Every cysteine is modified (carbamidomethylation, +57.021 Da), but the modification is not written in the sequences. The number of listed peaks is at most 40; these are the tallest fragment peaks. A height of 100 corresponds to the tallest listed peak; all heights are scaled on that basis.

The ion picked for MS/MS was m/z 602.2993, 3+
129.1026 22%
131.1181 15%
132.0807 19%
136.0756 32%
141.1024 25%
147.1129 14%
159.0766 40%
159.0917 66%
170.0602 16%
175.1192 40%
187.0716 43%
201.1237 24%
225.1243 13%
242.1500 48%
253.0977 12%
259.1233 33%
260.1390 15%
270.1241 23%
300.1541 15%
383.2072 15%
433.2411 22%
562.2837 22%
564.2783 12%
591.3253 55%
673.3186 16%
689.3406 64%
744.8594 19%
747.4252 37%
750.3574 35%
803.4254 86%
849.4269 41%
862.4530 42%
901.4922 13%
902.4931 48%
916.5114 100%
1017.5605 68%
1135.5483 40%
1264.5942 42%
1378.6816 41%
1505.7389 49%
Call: DALQLEASDDRPTFAR
ID confidence: confident
Close rivals: none
Mods: none
Calculated mass: 1803.8751 Da
Backbone bonds with an ion: 9 of 15
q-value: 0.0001
Stretches of unproven order: D1-A2, A7-D9, P12-A15
Matched peaks:
mz,ion
689.3406,y12^2
591.3253,y5
1505.7389,y13
187.0716,b2
1264.5942,y11
862.4530,y7
175.1192,y1
159.0766,a2
1135.5483,y10
747.4252,y6
744.8594,y13-NH3^2
300.1541,b3

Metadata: Sample species: Schistosoma mansoni. Sample details: material: esophageal fragment; time: adult, 45 days after mouse infection. The enzyme used for digestion was trypsin.